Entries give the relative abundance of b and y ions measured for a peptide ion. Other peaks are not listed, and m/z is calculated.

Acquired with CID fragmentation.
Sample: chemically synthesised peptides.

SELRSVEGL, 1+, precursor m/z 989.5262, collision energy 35
486.267 6 b4
504.266 1 y5
573.299 2 b5
660.367 7 y6
672.367 3 b6
773.452 100 y7
801.410 37 b7
858.432 4 b8

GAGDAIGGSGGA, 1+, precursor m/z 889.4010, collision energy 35
301.114 5 b4
348.151 3 y5
372.151 12 b5
405.173 88 y6
485.235 90 b6
518.257 90 y7
542.257 42 b7
589.294 42 y8
599.278 37 b8
686.310 75 b9
704.321 19 y9
743.332 100 b10
761.342 81 y10
800.353 53 b11
832.380 12 y11

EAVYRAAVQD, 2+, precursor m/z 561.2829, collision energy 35
201.087 13 b2
262.103 58 y2
300.155 16 b3
330.177 6 y6 2+
361.172 55 y3
381.201 3 b7 2+
411.709 13 y7 2+
430.735 26 b8 2+
432.209 39 y4
461.243 23 y8 2+
463.219 6 b4
494.764 100 b9 2+
496.762 81 y9 2+
503.246 52 y5
619.320 26 b5
659.347 23 y6
690.357 26 b6
761.394 65 b7
822.410 39 y7
860.462 100 b8
921.479 23 y8

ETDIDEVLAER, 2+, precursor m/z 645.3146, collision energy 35
231.098 2 b2
304.162 20 y2
346.124 6 b3
358.701 2 y6 2+
375.199 66 y3
459.209 7 b4
472.756 2 y8 2+
488.283 88 y4
530.269 2 y9 2+
574.235 5 b5
580.793 2 y10 2+
587.351 38 y5
703.278 5 b6
716.394 30 y6
802.346 12 b7
831.421 100 y7
915.431 13 b8
944.505 8 y8
986.468 5 b9
1059.532 15 y9
1115.510 4 b10

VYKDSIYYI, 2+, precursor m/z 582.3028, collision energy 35
263.139 16 b2
295.165 54 y2
391.234 8 b3
435.224 5 b7 2+
451.237 9 y7 2+
458.229 27 y3
506.261 4 b4
516.755 62 b8 2+
532.769 2 y8 2+
571.313 3 y4
593.293 3 b5
658.345 1 y5
706.377 43 b6
773.372 7 y6
869.440 100 b7
901.467 67 y7
1032.504 50 b8
1064.530 7 y8

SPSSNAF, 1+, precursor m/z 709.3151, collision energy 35
237.123 1 y2
272.124 4 b3
351.166 2 y3
359.156 4 b4
438.198 16 y4
473.199 23 b5
525.230 4 y5
544.236 100 b6
622.283 3 y6

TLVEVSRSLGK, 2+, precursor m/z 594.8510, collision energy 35
204.134 8 y2
215.139 18 b2
314.207 8 b3
317.218 3 y3
373.730 5 y7 2+
404.250 5 y4
438.251 13 y8 2+
443.250 11 b4
487.785 100 y9 2+
521.798 3 b10 2+
542.318 5 b5
544.327 13 y10 2+
560.352 8 y5
629.350 5 b6
647.383 39 y6
746.452 42 y7
785.452 11 b7
872.484 5 b8
875.495 58 y8
974.563 42 y9
985.568 26 b9
1042.589 16 b10

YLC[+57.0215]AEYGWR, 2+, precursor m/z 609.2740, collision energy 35
175.119 1 y1
277.155 22 b2
361.198 10 y2
418.220 19 y3
437.185 27 b3
471.200 54 y7 2+
508.222 7 b4
527.742 7 y8 2+
581.283 29 y4
637.265 11 b5
710.326 22 y5
781.363 44 y6
800.328 10 b6
857.350 4 b7
941.393 100 y7
1043.429 6 b8
1054.477 2 y8

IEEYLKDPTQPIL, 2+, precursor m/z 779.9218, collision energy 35
243.134 3 b2
342.239 39 y3
372.177 5 b3
470.297 2 y4
535.240 10 b4
609.306 3 b10 2+
648.324 32 b5
657.832 13 b11 2+
658.858 4 y11 2+
668.398 17 y6
714.374 39 b12 2+
891.446 18 b7
911.520 33 y8
1024.604 13 y9
1089.546 7 b9
1187.667 7 y10
1217.605 100 b10
1316.710 6 y11

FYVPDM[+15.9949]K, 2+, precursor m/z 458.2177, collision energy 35
147.113 2 y1
294.148 12 y2
303.152 3 y5 2+
311.139 66 b2
384.683 31 y6 2+
409.175 23 y3
410.207 52 b3
506.228 79 y4
507.260 21 b4
605.296 100 y5
622.287 13 b5
768.360 6 y6
769.323 4 b6

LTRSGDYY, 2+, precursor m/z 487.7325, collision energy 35
182.081 37 y1
215.139 5 b2
315.664 1 b6 2+
345.145 21 y2
371.240 12 b3
397.196 13 b7 2+
431.190 15 y7 2+
458.272 4 b4
460.171 4 y3
515.294 5 b5
517.193 2 y4
604.225 7 y5
630.321 29 b6
760.326 15 y6
793.384 100 b7
861.374 5 y7

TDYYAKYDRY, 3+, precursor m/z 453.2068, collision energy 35
182.081 2 y1
217.082 9 b2
338.182 2 y2
372.687 1 y5 2+
380.145 1 b3
408.206 4 y6 2+
489.738 10 y7 2+
571.269 100 y8 2+
588.770 2 b9 2+
614.246 1 b5
616.273 4 y4
628.783 16 y9 2+